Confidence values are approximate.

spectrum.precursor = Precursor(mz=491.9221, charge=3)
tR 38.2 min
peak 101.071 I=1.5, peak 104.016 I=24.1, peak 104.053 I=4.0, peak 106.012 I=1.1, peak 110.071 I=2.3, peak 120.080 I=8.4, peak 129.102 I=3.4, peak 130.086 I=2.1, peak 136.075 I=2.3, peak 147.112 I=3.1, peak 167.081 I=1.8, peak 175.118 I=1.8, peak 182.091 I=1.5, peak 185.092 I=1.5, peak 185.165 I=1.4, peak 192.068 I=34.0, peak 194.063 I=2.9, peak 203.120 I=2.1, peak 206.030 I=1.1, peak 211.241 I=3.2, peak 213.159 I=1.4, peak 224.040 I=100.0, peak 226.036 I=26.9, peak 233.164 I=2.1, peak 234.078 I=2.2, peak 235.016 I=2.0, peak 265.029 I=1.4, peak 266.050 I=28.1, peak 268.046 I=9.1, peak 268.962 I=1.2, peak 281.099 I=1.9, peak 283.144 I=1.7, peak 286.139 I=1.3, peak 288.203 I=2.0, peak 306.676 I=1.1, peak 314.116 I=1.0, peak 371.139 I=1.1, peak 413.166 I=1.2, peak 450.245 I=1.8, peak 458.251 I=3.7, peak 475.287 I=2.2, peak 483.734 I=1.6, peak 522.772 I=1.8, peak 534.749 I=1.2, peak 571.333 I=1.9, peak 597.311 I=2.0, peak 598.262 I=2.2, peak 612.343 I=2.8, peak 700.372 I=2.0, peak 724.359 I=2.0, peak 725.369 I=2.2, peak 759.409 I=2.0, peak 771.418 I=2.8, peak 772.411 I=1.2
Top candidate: QAMVADVFHSVAAK [0.90]
Mods: none | Theoretical neutral mass: 1472.7446 Da | Explained intensity: 14% | Residues the ladder does not order: Q1-V4, A5-V7, S10-A13
Peak annotations: 101.07 a(1), 104.05 immonium M, 110.07 immonium H, 120.08 immonium F, 129.10 y(1)-H2O, 130.09 y(1)-NH3, 147.11 y(1), 182.09 b(2)-H2O, 306.68 y(6)^2, 314.12 b(3)-NH3, 458.25 y(5)-NH3, 475.29 y(5), 522.77 y(10)^2, 534.75 b(10)-H2O^2, 598.26 b(6)-H2O, 612.34 y(6), 759.41 y(7)

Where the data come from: Proteolysis was carried out with trypsin. The experiment used Q Exactive HF as its mass spectrometer.